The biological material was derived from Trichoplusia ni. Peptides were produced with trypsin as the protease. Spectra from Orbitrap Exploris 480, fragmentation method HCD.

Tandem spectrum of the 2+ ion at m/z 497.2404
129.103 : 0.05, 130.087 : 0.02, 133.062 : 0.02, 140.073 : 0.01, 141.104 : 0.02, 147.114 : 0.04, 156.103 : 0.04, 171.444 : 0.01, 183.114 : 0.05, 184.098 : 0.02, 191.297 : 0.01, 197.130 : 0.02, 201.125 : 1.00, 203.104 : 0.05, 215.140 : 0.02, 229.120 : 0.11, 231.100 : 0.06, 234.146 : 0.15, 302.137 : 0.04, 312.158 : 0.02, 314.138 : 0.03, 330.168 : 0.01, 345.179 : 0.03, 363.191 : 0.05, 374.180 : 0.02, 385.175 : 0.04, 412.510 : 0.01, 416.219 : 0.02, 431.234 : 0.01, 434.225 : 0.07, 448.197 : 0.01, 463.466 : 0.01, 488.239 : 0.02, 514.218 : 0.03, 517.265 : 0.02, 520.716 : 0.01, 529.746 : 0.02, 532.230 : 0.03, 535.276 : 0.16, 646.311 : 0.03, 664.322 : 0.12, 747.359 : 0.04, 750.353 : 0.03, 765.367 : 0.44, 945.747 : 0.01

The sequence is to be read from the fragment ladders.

The precursor sits at m/z 497.2404 with charge 2+, so the neutral mass is 992.466 Da.

Stepping through the y ions from the C-terminus, beginning from water plus a proton (19.018):
y1 147.114: +128.096 = K
y2 234.146: +87.032 = S
y3 363.191: +129.045 = E
y4 434.225: +71.034 = A
y5 535.276: +101.051 = T
y6 664.322: +129.046 = E
y7 765.367: +101.045 = T
Step from the final y ion to the whole peptide (MH+): 228.11 = maybe D + L/I, or E + V, or M + P; order not shown

Beginning at a proton (1.007), read the b ions from the N-terminus:
b2 229.120: +228.113 = maybe D + L/I, or E + V, or M + P; order not shown
b3 330.168: +101.048 = T

Reading, N- to C-terminus: <228.113>TETAESK (unresolved stretches are given as masses).

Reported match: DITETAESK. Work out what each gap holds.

Gap 228.113 -> DI (228.111)
Calculated mass 992.466 Da; observed 992.466 Da.

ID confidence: firm, 99%
What each peak is: y(1) at 147.114; y(2) at 234.146; y(3) at 363.191; y(4) at 434.225; y(5) at 535.276; y(6) at 664.322; y(7) at 765.367; b(2) at 229.120; b(3) at 330.168; y(1)-H2O at 129.103; y(1)-NH3 at 130.087; y(3)-H2O at 345.179; y(4)-H2O at 416.219; y(5)-H2O at 517.265; y(6)-H2O at 646.311; y(7)-H2O at 747.359; y(7)-H2O 2+ at 374.180; b(3)-H2O at 312.158; a(2) at 201.125; p-H2O 2+ at 488.239; internal IT-H2O at 197.130; internal TE-CO at 203.104; internal IT at 215.140; internal TE at 231.100; internal ETA at 302.137